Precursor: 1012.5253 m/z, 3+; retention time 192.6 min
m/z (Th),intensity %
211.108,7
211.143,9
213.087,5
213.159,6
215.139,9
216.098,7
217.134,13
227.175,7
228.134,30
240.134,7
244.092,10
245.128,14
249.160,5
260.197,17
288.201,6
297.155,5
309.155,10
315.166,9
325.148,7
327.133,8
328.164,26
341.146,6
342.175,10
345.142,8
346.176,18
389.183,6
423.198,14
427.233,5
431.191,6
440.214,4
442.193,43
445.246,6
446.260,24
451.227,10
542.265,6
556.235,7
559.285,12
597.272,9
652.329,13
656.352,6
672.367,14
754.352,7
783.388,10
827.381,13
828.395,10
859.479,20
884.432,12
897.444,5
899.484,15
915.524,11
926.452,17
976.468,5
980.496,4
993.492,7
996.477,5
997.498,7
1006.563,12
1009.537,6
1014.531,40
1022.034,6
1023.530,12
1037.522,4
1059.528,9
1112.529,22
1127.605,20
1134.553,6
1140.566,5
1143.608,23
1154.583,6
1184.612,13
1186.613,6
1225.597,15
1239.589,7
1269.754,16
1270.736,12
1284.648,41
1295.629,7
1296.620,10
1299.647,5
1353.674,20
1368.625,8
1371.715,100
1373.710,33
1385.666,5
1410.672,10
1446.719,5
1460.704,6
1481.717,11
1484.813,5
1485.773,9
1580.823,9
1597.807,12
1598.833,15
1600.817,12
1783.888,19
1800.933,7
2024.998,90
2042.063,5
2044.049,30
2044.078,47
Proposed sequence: INNPTQDPLPFTVNLPMHFSNLVGEIK [90%]
Molecular formula: C138H215N35O40S | Theoretical neutral mass: 3034.5586 Da | Error: -1.5 ppm | Explained intensity: 36% | Observed mass: 3034.554 Da | Order not shown by the fragments: I1-N2, P4-Q6, D7-L9, P10-V13, P16-M17, S20-V23, G24-E25, I26-K27
Explained peaks: 260.20 (y2), 446.26 (y4), 859.48 (y8), 1006.56 (y9), 1143.61 (y10), 1371.72 (y12), 1484.81 (y13), 1598.83 (y14), 1022.03 (y18^2), 1184.61 (y21^2), 228.13 (b2), 342.18 (b3), 993.49 (b9), 1353.67 (y12-H2O), 1580.82 (y14-H2O), 211.11 (b2-NH3), 325.15 (b3-NH3), 976.47 (b9-NH3), 297.16 (internal TVN-H2O), 315.17 (internal TVN), 328.16 (internal PFT-H2O), 341.15 (internal QDP), 345.14 (internal TQD), 346.18 (internal PFT), 442.19 (internal PTQD), 445.25 (internal PFTV), 559.29 (internal PFTVN), 652.33 (internal PTQDPL), 672.37 (internal PFTVNL)

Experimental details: The sample under study is from Schistosoma mansoni. The sample: material: male head; time: adult, 45 days after mouse infection; sex: male. Cleaved with trypsin.